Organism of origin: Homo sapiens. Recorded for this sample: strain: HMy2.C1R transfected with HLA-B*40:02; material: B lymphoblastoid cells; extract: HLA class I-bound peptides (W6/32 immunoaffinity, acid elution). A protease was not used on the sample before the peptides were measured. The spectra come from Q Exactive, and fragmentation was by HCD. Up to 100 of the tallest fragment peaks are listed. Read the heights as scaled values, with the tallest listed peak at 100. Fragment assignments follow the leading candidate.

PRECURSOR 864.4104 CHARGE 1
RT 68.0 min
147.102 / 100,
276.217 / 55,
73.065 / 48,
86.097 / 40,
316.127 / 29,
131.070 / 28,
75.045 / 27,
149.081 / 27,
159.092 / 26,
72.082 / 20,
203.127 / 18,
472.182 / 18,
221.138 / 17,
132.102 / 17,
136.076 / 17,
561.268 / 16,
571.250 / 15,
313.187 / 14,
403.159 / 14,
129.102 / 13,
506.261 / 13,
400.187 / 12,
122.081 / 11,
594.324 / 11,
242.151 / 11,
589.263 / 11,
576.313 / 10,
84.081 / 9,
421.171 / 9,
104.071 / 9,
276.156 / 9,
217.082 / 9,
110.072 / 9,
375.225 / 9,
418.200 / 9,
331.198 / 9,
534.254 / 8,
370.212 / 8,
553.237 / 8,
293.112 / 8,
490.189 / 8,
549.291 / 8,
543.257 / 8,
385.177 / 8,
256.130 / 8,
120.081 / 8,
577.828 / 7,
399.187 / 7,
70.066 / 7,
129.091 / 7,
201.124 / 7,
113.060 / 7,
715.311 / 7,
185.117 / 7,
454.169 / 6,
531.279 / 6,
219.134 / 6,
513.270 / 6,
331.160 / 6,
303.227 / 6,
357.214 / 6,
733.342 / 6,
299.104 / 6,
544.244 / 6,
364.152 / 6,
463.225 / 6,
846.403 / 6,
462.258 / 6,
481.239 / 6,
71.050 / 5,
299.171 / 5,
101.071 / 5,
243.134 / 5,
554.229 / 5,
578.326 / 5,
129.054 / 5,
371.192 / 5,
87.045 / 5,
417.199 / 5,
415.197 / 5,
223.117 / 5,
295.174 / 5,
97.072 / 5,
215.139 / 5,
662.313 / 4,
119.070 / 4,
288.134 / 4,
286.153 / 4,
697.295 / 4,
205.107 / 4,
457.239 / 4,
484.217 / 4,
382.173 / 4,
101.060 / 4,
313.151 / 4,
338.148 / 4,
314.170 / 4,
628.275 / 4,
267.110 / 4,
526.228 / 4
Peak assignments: 86.097 immonium L/I, 316.127 b2, 159.092 immonium W, 72.082 immonium V, 472.182 b4-18, 132.102 y1, 561.268 a5, 571.250 b5-18, 403.159 b3, 589.263 b5, 276.156 y3, 375.225 y4, 490.189 b4, 549.291 y6, 201.124 y2-18, 715.311 b7-18, 531.279 y6-18, 219.134 y2, 331.160 int SSVG, 357.214 y4-18, 846.403 precursor-18, 462.258 y5, 288.134 a2, 628.275 b6-18
Call: WESSVGSL (99%)
Modified residues: none
Elemental formula: C38H57N9O14
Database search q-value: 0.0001
From protein: Mediator of RNA polymerase II transcription subunit 16 (MED16, Q9Y2X0)
Residues the ladder does not order: W1-E2